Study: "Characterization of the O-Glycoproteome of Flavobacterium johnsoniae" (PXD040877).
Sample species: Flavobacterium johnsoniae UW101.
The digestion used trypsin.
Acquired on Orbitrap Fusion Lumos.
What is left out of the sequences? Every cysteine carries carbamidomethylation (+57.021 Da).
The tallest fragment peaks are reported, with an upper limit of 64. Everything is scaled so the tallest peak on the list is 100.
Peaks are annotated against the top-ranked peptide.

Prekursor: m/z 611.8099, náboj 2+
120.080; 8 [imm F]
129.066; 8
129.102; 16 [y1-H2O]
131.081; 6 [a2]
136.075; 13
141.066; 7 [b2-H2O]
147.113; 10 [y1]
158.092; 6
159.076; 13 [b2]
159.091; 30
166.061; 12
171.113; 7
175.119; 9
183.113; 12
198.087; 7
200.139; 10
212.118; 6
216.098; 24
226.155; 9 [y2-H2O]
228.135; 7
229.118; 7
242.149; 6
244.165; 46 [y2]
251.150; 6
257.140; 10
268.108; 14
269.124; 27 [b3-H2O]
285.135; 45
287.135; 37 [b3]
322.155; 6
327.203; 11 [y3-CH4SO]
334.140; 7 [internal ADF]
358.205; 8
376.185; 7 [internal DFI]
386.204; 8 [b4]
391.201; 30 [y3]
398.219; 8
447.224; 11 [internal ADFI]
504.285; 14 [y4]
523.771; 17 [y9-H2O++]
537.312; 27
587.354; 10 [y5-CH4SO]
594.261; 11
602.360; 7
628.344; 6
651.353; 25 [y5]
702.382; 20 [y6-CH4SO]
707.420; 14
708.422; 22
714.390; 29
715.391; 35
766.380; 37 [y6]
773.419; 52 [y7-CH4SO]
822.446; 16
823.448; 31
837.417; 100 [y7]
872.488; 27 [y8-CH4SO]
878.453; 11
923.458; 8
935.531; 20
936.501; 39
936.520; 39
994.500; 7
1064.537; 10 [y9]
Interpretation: ASQVADFIM[+15.9949]PK
ID confidence: 0.99
Alternatives: nothing close
Monoisotopic mass: 1221.6064 Da
Precursor mass error: -0.9 ppm
Intensity explained: 49%
Bonds covered: 9 of 10
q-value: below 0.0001
Observed mass: 1221.605 Da
Residues whose order the peaks leave open: A1-S2
Looks chimeric with: FHLDGIPPAPR [z=2] - y1 at 175.119, b2 at 285.135, b3 at 398.219, y5 at 537.312, y7 at 707.420, y8 at 822.446, y9 at 935.531